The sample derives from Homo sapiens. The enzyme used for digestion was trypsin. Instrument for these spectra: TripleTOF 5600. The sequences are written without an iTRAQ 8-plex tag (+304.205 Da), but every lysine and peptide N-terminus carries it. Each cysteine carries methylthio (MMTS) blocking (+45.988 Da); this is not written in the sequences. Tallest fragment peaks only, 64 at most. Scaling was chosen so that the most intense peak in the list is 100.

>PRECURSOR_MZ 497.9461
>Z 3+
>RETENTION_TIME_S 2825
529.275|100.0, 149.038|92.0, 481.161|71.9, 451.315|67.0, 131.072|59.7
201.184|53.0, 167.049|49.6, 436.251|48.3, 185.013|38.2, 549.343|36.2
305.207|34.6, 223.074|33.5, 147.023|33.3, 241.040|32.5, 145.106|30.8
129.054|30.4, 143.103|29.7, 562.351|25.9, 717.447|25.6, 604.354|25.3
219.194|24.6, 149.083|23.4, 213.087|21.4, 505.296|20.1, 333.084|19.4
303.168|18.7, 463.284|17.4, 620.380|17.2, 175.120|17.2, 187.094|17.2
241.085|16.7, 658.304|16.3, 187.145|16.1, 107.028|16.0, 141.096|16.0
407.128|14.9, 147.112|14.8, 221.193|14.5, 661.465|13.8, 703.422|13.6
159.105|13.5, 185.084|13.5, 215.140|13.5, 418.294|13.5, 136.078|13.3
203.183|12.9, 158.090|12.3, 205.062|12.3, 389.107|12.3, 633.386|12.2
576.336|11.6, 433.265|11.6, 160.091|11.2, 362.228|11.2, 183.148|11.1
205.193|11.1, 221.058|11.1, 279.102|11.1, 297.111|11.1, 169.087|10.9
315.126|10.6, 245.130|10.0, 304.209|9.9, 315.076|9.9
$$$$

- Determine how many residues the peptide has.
  Number of residues: 10.

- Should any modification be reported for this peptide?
  No reportable modification.

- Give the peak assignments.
  158.090 -> y1-NH3, 175.120 -> y1, 436.251 -> b1, 529.275 -> y4, 549.343 -> b2, 620.380 -> b3, 658.304 -> y5, 703.422 -> b4-H2O

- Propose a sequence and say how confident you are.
  MLATLEPEQR
Confidence: 0.90

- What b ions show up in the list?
  b1, b2 and b3.

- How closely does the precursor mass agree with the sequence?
  The calculated m/z equals 497.9429; accordingly, the error equals +6.4 ppm.

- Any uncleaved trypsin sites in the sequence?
  The peptide contains none.